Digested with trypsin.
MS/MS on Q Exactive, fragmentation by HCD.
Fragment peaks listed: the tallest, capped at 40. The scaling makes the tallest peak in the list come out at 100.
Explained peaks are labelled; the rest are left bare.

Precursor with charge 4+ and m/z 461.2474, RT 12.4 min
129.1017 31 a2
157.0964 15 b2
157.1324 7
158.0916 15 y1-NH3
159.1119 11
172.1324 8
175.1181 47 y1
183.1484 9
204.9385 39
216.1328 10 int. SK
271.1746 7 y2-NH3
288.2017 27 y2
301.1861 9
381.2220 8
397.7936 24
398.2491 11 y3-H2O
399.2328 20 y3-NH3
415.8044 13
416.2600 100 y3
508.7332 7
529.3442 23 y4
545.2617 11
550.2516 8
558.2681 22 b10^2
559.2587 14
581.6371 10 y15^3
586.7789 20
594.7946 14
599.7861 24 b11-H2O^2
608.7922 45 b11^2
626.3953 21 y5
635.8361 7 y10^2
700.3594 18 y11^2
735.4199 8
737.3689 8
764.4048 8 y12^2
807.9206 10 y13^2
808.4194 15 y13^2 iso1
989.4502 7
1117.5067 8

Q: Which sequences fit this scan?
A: VGASKEEREETPIQLR
Chance of being right: 0.99

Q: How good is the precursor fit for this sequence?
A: Calculated m/z: 461.2483; error: -2.1 ppm.

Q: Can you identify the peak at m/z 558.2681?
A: The peak at m/z 558.2681 is the ion b10^2, which here means the first 10 residues (VGASKEEREE), charge 2+.